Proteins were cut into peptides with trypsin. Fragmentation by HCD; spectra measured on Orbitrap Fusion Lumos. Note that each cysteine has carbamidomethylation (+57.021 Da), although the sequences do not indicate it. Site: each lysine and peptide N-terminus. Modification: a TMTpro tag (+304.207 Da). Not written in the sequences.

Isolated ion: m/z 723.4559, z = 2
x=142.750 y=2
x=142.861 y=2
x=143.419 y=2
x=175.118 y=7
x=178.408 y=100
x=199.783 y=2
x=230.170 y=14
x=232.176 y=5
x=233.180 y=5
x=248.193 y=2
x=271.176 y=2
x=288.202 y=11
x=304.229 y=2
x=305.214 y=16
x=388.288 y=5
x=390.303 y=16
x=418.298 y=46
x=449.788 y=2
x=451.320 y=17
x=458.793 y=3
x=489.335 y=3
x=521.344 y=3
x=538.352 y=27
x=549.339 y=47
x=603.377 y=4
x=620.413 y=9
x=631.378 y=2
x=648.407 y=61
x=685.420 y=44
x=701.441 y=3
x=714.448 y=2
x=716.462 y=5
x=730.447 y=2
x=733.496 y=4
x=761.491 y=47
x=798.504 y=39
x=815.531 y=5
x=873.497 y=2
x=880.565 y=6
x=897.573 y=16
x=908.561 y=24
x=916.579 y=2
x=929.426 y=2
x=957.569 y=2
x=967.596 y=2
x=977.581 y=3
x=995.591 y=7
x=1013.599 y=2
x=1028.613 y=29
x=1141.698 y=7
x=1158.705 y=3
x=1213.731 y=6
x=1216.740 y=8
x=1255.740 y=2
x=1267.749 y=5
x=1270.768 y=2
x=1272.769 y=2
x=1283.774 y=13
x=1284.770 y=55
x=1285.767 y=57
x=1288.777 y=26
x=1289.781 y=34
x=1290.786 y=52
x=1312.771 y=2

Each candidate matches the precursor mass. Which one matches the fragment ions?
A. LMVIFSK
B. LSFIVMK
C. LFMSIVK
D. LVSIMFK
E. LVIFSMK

(A)
The b and y ion matches total 12 for A, 4 for B, 4 for C, 4 for D and 4 for E.

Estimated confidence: 99%
Fragment assignments: y(1) (451.320) | y(2) (538.352) | y(3) (685.420) | y(4) (798.504) | y(5) (897.573) | y(6) (1028.613) | b(1) (418.298) | b(2) (549.339) | b(3) (648.407) | b(4) (761.491) | b(5) (908.561) | b(6) (995.591) | b(6)-H2O (977.581) | a(1) (390.303) | a(2) (521.344) | a(3) (620.413) | a(4) (733.496) | a(5) (880.565) | a(6) (967.596) | precursor-H2O²⁺ (714.448) | cleaved tag (305.214)